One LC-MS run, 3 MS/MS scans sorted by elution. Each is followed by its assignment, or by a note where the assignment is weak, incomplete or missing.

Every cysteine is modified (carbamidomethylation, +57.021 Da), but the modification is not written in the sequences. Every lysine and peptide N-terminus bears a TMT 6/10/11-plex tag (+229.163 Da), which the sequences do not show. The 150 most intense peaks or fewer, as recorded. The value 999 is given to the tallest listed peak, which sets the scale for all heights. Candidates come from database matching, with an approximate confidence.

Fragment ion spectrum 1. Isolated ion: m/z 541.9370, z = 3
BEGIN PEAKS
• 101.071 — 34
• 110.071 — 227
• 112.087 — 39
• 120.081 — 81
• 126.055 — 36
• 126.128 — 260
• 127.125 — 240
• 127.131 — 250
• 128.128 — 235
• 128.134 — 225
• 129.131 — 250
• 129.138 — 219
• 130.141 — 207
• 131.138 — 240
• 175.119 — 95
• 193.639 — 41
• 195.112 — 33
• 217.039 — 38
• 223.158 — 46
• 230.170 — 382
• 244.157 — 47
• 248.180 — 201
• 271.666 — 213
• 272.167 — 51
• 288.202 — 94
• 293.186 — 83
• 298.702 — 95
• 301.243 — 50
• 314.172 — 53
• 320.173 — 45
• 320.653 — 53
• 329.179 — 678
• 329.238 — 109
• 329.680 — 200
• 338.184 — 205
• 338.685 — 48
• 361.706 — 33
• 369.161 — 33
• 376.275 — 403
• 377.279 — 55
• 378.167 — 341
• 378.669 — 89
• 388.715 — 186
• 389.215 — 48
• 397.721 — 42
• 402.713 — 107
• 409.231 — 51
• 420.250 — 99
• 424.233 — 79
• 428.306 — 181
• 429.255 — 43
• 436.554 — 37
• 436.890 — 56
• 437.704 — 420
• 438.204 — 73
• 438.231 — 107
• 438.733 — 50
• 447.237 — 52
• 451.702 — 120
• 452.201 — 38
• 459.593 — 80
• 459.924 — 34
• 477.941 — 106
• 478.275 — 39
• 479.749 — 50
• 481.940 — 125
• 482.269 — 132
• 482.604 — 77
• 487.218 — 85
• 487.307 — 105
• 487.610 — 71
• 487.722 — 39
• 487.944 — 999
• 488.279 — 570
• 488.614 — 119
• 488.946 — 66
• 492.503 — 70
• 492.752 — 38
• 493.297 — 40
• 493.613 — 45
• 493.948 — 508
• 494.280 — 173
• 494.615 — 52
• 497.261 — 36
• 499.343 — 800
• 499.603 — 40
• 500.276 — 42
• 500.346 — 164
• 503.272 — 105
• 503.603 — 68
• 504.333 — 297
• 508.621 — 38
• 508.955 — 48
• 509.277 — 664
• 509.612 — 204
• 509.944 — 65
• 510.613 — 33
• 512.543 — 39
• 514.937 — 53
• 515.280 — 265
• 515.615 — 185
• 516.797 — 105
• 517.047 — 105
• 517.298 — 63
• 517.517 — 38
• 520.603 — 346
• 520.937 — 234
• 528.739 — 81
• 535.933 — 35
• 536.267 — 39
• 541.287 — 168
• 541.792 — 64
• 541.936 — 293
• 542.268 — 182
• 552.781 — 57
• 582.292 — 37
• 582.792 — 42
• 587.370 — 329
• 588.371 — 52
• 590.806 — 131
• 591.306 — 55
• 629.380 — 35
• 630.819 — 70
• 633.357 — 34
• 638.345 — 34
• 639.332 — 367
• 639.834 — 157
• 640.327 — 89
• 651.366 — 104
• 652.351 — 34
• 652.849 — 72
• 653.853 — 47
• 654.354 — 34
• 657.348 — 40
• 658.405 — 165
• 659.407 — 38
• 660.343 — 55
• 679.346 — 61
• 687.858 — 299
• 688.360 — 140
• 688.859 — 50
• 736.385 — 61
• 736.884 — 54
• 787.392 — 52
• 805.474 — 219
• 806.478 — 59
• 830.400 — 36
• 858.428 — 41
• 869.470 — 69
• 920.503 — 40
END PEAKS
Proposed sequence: RSS(ph)DFAM(ox)QK
Match confidence: 0.70
Also possible: RS(ph)SDFAM(ox)QK (prob. 0.25)
Same sequence; the site is what is uncertain.
From protein: PDZ and LIM domain protein 2 (pdlim2, A0A8M3AVD9) | Organism: Danio rerio
Matched peaks for the first candidate: [(101.07, "imm Q"), (112.09, "imm R-NH3"), (120.08, "imm F"), (126.13, "tag reporter"), (127.13, "tag reporter"), (127.13, "tag reporter"), (128.13, "tag reporter"), (128.13, "tag reporter"), (129.13, "tag reporter"), (129.14, "tag reporter"), (130.14, "tag reporter"), (131.14, "tag reporter"), (193.64, "b1^2+"), (230.17, "cleaved tag"), (244.16, "y2-NH3^2+"), (271.67, "b3-H3PO4^2+"), (272.17, "b3-H3PO4^2+ 13C"), (320.65, "b3^2+"), (329.18, "b4-H3PO4^2+"), (329.68, "b4-H3PO4^2+ 13C"), (361.71, "y4^2+"), (369.16, "b4-H2O^2+"), (376.28, "y1"), (377.28, "y1 13C"), (378.17, "b4^2+"), (378.67, "b4^2+ 13C"), (402.71, "b5-H3PO4^2+"), (438.23, "b6-H3PO4^2+"), (438.73, "b6-H3PO4^2+ 13C"), (451.70, "b5^2+"), (452.20, "b5^2+ 13C"), (487.22, "b6^2+"), (487.31, "y2-NH3"), (487.72, "b6^2+ 13C"), (492.75, "y6^2+"), (504.33, "y2"), (509.28, "parent-H3PO4^3+"), (509.61, "parent-H3PO4^3+ 13C"), (509.94, "parent-H3PO4^3+ 13C2"), (520.60, "parent-CH4SO^3+"), (520.94, "parent-CH4SO^3+ 13C"), (535.93, "parent-H2O^3+"), (536.27, "parent-H2O^3+ 13C"), (541.94, "parent^3+"), (542.27, "parent^3+ 13C"), (587.37, "y3-CH4SO"), (588.37, "y3-CH4SO 13C"), (633.36, "y3-H2O"), (651.37, "y3"), (657.35, "b4-H3PO4"), (658.41, "y4-CH4SO"), (659.41, "y4-CH4SO 13C"), (805.47, "y5-CH4SO"), (806.48, "y5-CH4SO 13C"), (869.47, "y5"), (920.50, "y6-CH4SO")]

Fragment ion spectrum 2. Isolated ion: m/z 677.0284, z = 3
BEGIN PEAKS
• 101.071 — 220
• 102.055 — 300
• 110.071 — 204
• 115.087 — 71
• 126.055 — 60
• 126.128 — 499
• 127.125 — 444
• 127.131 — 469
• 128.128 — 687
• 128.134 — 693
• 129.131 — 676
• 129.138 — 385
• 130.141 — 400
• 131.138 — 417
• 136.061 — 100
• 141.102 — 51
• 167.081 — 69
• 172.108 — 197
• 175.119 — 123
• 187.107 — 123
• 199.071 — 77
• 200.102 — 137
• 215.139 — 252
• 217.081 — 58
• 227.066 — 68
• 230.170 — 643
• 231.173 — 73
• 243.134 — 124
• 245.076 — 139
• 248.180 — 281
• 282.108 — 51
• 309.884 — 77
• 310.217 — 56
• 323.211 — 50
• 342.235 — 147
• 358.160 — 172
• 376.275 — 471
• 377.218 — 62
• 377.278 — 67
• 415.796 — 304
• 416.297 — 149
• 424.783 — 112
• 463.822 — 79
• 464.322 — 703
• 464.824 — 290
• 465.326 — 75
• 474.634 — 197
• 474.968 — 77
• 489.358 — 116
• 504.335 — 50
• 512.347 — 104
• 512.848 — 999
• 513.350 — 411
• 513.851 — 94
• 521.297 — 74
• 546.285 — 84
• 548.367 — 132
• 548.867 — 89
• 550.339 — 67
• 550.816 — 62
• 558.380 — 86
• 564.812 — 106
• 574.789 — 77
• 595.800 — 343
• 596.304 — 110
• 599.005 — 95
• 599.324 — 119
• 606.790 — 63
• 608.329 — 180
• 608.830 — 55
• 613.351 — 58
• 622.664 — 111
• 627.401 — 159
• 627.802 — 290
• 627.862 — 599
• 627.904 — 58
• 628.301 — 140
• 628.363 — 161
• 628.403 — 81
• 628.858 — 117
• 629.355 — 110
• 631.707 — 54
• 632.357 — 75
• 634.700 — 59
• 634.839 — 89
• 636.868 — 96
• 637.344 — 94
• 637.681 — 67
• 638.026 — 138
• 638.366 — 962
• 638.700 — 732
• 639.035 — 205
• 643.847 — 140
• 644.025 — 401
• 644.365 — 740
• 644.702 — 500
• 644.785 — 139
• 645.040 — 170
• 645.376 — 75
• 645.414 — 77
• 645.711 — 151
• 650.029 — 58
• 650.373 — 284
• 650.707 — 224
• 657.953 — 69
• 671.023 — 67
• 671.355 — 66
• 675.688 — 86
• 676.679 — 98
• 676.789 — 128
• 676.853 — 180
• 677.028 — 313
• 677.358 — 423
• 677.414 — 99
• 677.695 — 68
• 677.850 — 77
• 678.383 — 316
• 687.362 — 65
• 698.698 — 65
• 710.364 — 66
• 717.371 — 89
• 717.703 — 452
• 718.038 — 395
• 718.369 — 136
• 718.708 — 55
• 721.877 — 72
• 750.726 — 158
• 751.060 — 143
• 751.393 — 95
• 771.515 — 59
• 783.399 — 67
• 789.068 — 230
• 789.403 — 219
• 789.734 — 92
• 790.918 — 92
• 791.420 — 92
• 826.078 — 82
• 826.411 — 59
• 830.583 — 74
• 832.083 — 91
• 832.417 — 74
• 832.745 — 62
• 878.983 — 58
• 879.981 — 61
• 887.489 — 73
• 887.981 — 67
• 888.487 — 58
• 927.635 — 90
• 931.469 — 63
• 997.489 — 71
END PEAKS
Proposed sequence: TRPVEAASSSASS(ph)IK
Match confidence: 0.95
Molecular formula: C77[13C]8H148N21[15N]2O31P | Monoisotopic mass: 2028.0658 Da | Backbone bonds with an ion: 7 of 14 | From protein: Src substrate cortactin (cttn, A0AB13ABE6) | Organism: Danio rerio
Matched peaks: [(102.06, "imm E"), (126.13, "tag reporter"), (127.13, "tag reporter"), (127.13, "tag reporter"), (128.13, "tag reporter"), (128.13, "tag reporter"), (129.13, "tag reporter"), (129.14, "tag reporter"), (130.14, "tag reporter"), (131.14, "tag reporter"), (230.17, "cleaved tag"), (231.17, "cleaved tag 13C"), (323.21, "y4-H3PO4^2+"), (376.28, "y1"), (377.28, "y1 13C"), (489.36, "y2"), (521.30, "b8^2+"), (558.38, "y3-H3PO4"), (564.81, "b9^2+"), (599.32, "b10-H2O^2+"), (608.33, "b10^2+"), (608.83, "b10^2+ 13C"), (634.84, "b11-H2O^2+"), (643.85, "b11^2+"), (644.37, "parent-H3PO4^3+"), (644.70, "parent-H3PO4^3+ 13C"), (645.04, "parent-H3PO4^3+ 13C2"), (645.38, "parent-H3PO4^3+ 13C3"), (645.41, "y4-H3PO4"), (671.02, "parent-H2O^3+"), (671.36, "parent-H2O^3+ 13C"), (677.03, "parent^3+"), (677.36, "parent^3+ 13C"), (677.70, "parent^3+ 13C2"), (687.36, "b12^2+"), (721.88, "b13-H3PO4^2+")]

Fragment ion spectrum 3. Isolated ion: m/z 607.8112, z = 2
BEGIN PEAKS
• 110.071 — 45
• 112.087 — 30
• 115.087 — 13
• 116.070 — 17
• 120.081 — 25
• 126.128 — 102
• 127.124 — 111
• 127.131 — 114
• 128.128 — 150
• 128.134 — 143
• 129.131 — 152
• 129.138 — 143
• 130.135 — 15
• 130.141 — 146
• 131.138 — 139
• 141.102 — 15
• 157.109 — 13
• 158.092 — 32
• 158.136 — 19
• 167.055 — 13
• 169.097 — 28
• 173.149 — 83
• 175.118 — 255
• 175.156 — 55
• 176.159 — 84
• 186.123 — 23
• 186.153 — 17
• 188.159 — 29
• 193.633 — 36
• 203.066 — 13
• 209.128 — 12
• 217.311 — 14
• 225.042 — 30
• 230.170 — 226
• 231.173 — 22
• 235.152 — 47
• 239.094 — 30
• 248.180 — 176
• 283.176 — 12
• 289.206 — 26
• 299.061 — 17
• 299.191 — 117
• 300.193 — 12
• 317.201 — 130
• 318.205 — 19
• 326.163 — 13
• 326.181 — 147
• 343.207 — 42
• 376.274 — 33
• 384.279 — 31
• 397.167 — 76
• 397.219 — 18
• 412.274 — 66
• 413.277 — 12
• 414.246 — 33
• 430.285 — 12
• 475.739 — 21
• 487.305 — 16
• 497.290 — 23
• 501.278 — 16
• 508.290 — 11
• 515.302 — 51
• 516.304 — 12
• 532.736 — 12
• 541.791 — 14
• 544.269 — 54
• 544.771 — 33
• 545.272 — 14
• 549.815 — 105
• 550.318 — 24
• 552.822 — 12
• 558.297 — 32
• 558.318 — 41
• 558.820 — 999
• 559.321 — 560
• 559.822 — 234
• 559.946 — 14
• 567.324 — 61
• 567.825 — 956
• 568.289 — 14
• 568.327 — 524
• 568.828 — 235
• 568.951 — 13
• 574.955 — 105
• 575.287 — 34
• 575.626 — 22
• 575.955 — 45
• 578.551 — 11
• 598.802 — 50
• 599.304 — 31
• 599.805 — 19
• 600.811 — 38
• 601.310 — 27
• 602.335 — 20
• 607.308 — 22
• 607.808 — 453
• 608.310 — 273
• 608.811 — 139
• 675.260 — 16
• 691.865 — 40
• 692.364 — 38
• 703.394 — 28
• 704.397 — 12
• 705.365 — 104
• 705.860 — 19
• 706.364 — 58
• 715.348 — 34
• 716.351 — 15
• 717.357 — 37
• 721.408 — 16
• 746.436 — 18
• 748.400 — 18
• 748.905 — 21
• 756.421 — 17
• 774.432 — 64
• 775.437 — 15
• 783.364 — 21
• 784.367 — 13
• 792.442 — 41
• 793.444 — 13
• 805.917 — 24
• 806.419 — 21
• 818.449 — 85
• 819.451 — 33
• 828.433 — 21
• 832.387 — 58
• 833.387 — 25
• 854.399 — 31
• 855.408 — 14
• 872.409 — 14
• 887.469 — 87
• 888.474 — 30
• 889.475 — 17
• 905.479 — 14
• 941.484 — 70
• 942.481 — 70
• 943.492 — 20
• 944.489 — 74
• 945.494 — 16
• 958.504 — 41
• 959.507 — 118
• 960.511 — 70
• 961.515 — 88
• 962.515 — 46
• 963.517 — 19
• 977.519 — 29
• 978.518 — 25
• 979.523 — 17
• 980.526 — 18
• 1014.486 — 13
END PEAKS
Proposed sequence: S(ph)IFGSAPAR
Match confidence: 0.99
Molecular formula: C48[13C]4H85N13[15N]O17P | Monoisotopic mass: 1213.6059 Da | Backbone bonds with an ion: 7 of 8 | From protein: Phosphoinositide phospholipase C (plce1, A0A8M9PWG9) | Organism: Danio rerio
Matched peaks: [(112.09, "imm R-NH3"), (120.08, "imm F"), (126.13, "tag reporter"), (127.12, "tag reporter"), (127.13, "tag reporter"), (128.13, "tag reporter"), (128.13, "tag reporter"), (129.13, "tag reporter"), (129.14, "tag reporter"), (130.14, "tag reporter"), (130.14, "tag reporter"), (131.14, "tag reporter"), (157.11, "y1-H2O"), (158.09, "y1-NH3"), (175.12, "y1"), (230.17, "cleaved tag"), (231.17, "cleaved tag 13C"), (326.18, "y3-NH3"), (343.21, "y3"), (397.17, "b1"), (397.22, "y4-NH3"), (412.27, "b2-H3PO4"), (413.28, "b2-H3PO4 13C"), (414.25, "y4"), (501.28, "y5"), (558.30, "y6"), (558.82, "parent-H3PO4^2+"), (559.32, "parent-H3PO4^2+ 13C"), (559.82, "parent-H3PO4^2+ 13C2"), (598.80, "parent-H2O^2+"), (599.30, "parent-H2O^2+ 13C"), (599.81, "parent-H2O^2+ 13C2"), (607.81, "parent^2+"), (608.31, "parent^2+ 13C"), (608.81, "parent^2+ 13C2"), (703.39, "b5-H3PO4"), (704.40, "b5-H3PO4 13C"), (705.37, "y7"), (706.36, "y7 13C"), (774.43, "b6-H3PO4"), (775.44, "b6-H3PO4 13C"), (783.36, "b5-H2O"), (784.37, "b5-H2O 13C"), (818.45, "y8"), (819.45, "y8 13C"), (854.40, "b6-H2O"), (855.41, "b6-H2O 13C"), (872.41, "b6")]

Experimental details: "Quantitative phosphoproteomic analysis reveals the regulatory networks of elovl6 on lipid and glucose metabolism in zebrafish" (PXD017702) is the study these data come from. The sample was prepared from Danio rerio. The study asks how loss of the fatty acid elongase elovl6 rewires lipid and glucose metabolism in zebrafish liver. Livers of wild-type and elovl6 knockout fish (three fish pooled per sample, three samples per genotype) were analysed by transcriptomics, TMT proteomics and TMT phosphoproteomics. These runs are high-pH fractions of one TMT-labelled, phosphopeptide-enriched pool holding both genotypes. Experimental condition: material: liver; extract: IMAC phosphopeptide enrichment; tmt mix: wild type and elovl6 knockout livers. Proteolysis was carried out with trypsin. The instrument was Q Exactive Plus, and the fragmentation method was HCD.